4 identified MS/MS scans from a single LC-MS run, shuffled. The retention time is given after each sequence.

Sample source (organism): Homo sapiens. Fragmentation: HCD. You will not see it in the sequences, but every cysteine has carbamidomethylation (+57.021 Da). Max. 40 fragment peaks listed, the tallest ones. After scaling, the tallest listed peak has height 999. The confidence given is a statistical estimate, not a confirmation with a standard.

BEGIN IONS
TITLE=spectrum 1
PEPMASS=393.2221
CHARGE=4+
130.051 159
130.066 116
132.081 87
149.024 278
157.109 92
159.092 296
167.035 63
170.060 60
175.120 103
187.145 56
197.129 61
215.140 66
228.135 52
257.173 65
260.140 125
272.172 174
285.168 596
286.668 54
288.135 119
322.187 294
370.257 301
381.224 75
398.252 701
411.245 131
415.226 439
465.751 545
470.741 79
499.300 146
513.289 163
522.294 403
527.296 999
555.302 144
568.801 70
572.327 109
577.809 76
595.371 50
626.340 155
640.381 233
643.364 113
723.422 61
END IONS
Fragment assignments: 157.109 y1-H2O+, 159.092 immonium W, 175.120 y1+, 187.145 internal LT-CO, 197.129 internal LT-H2O, 215.140 internal LT, 257.173 a2+, 260.140 internal TW-CO, 272.172 y2+, 285.168 b2+, 286.668 y5++, 288.135 internal TW, 322.187 y6++, 370.257 a3+, 381.224 b3-NH3+, 398.252 b3+, 411.245 y3-NH3+, 415.226 y7++, 465.751 y8++, 499.300 a4+, 513.289 y9-H2O++, 522.294 y9++, 527.296 b4+, 555.302 y5-NH3+, 572.327 y5+, 577.809 y10-H2O++, 626.340 y6-NH3+, 640.381 b5+, 643.364 y6+, 723.422 b6-H2O+
Rank 1: RQLELTWAGSRPR (prob. 0.99)
tR = 33.4 min

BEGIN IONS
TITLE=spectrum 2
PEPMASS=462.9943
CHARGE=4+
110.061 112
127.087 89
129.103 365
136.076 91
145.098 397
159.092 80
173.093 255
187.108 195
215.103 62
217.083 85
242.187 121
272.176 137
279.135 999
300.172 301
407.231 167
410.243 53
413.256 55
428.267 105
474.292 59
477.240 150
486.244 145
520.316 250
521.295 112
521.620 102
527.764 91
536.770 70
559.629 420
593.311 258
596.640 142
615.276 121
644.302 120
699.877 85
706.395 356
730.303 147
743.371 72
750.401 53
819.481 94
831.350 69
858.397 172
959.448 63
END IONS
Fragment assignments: 136.076 immonium Y, 145.098 a2+, 159.092 immonium W, 173.093 b2+, 187.108 internal DV-CO, 215.103 internal DV, 217.083 internal TD, 242.187 internal KL, 272.176 internal LW-CO, 279.135 y2+, 300.172 internal LW, 407.231 y3+, 410.243 y6++, 413.256 internal LWL, 428.267 internal KLW, 474.292 y7++, 520.316 y4+, 559.629 y13+++, 593.311 y14+++, 706.395 y5+, 819.481 y6+
Rank 1: ATDVDREDKLWLKPY (prob. 0.99)
tR = 38.6 min

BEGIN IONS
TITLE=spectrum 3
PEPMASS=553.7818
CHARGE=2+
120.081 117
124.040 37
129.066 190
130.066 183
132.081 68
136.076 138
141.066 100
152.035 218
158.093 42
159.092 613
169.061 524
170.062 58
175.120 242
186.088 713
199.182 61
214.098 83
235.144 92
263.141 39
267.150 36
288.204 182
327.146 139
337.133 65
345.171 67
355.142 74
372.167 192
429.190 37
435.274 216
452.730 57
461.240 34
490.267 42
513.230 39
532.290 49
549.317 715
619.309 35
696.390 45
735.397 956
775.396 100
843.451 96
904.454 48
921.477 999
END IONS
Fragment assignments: 120.081 immonium F, 158.093 a2+, 159.092 immonium W, 169.061 b2-NH3+, 175.120 y1+, 186.088 b2+, 288.204 y2+, 355.142 b3-NH3+, 372.167 b3+, 435.274 y3+, 452.730 y6-NH3++, 461.240 y6++, 532.290 y4-NH3+, 549.317 y4+, 735.397 y5+, 904.454 y6-NH3+, 921.477 y6+
Rank 1: GQWWNFLR (prob. 0.99)
tR = 54.4 min

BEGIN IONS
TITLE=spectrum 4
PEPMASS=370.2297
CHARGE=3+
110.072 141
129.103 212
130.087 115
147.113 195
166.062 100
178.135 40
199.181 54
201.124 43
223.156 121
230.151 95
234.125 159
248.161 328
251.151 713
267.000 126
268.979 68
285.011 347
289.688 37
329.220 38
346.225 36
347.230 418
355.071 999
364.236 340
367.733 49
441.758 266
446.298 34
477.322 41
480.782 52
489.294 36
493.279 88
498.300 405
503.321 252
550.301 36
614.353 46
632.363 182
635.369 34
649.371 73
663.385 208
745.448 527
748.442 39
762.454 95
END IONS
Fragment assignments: 110.072 immonium H, 129.103 y1-H2O+, 130.087 y1-NH3+, 147.113 y1+, 199.181 a2+, 201.124 internal VT, 223.156 internal LH-CO, 230.151 y2-H2O+, 248.161 y2+, 251.151 internal LH, 329.220 y3-H2O+, 346.225 b3-H2O+, 347.230 y3+, 364.236 b3+, 441.758 y8++, 446.298 y4+, 477.322 b4+, 489.294 y9-H2O++, 493.279 internal LHLE, 498.300 y9++, 503.321 y5+, 614.353 y6-H2O+, 632.363 y6+, 663.385 b6+, 745.448 y7+, 762.454 b7+
Rank 1: ILHLEGVVTK (prob. 0.90); alternatively IIHLEGVVTK (prob. 0.10)
tR = 34.9 min